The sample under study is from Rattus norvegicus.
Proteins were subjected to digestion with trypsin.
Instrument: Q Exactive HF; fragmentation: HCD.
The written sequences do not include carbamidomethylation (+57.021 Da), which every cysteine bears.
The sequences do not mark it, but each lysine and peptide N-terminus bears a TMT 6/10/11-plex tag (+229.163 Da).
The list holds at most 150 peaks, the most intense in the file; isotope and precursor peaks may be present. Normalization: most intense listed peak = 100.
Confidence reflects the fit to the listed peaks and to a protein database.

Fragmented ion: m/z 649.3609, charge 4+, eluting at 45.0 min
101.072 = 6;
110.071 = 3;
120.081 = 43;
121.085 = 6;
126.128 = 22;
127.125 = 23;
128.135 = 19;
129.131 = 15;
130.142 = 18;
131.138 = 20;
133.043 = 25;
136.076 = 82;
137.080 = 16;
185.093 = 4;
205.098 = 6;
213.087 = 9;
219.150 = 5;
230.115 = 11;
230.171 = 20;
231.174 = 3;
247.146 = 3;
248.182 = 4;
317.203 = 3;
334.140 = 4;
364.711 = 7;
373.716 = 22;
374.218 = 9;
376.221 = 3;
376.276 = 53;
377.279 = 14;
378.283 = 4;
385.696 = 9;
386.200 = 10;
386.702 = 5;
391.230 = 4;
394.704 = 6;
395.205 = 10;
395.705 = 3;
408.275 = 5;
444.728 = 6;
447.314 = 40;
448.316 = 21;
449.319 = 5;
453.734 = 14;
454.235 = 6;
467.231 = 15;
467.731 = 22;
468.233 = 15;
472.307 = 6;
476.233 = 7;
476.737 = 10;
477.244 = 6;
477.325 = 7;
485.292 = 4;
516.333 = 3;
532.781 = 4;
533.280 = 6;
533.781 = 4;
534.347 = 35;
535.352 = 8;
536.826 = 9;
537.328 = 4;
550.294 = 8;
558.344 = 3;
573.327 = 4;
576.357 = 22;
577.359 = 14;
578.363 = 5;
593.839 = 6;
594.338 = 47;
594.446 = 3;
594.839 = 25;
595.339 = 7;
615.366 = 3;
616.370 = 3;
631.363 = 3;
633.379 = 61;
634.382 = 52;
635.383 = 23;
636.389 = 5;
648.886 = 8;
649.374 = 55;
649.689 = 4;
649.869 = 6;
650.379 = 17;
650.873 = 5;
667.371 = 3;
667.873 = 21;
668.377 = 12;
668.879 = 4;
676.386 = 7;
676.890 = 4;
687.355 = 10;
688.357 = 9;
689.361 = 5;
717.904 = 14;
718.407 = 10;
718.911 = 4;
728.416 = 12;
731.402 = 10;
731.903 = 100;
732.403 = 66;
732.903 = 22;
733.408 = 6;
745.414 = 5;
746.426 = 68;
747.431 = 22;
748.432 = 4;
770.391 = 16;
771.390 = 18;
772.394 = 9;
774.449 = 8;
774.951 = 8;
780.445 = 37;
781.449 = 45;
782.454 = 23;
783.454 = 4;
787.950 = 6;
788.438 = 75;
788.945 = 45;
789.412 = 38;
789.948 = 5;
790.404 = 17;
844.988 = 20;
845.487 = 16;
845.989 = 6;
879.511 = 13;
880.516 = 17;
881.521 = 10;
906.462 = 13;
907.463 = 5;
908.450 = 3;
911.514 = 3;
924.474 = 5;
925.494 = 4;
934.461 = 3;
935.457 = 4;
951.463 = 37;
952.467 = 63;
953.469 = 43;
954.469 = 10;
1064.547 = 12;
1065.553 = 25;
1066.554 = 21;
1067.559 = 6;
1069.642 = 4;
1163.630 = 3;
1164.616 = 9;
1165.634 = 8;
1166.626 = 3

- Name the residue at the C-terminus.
  Residue: lysine (K).

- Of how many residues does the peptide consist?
  It contains 16 residues.

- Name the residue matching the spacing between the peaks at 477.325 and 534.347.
  The separation is 57.022, consistent with glycine (G) at residue mass 57.021.

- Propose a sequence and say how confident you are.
  * DLKQEDFQLLCPDGTK, probability 99%

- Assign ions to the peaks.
  101.072 immonium Q, 120.081 immonium F, 121.085 immonium F iso1, 126.128 reporter ion, 127.125 reporter ion, 128.135 reporter ion, 129.131 reporter ion, 130.142 reporter ion, 131.138 reporter ion, 133.043 immonium C(cam), 230.171 whole tag, 231.174 whole tag iso1, 317.203 a1, 364.711 y5-H2O^2, 373.716 y5^2, 374.218 y5^2 iso1, 376.276 y1, 377.279 y1 iso1, 378.283 y1 iso2, 408.275 b3^2, 444.728 y6-H2O^2, 453.734 y6^2, 454.235 y6^2 iso1, 472.307 b4^2, 477.325 y2, 516.333 y3-H2O, 534.347 y3, 535.352 y3 iso1, 536.826 b5^2, 537.328 b5^2 iso1, 594.338 b6^2, 594.839 b6^2 iso1, 595.339 b6^2 iso2, 615.366 internal-KQE, 631.363 y4-H2O, 667.873 b7^2, 668.377 b7^2 iso1, 668.879 b7^2 iso2, 728.416 y5-H2O, 731.903 b8^2, 732.403 b8^2 iso1, 732.903 b8^2 iso2, 733.408 b8^2 iso3, 746.426 y5, 747.431 y5 iso1, 748.432 y5 iso2, 788.438 b9^2, 788.945 b9^2 iso1, 844.988 b10^2, 845.487 b10^2 iso1, 845.989 b10^2 iso2, 906.462 y6, 907.463 y6 iso1
Apparently also in the isolation window: SPASDTYIVFGEAK (3+), giving 447.314 y2, 485.292 b3, 576.357 y3, 633.379 y4, 687.355 b5, 780.445 y5, 879.511 y6, 951.463 b7, 1064.547 b8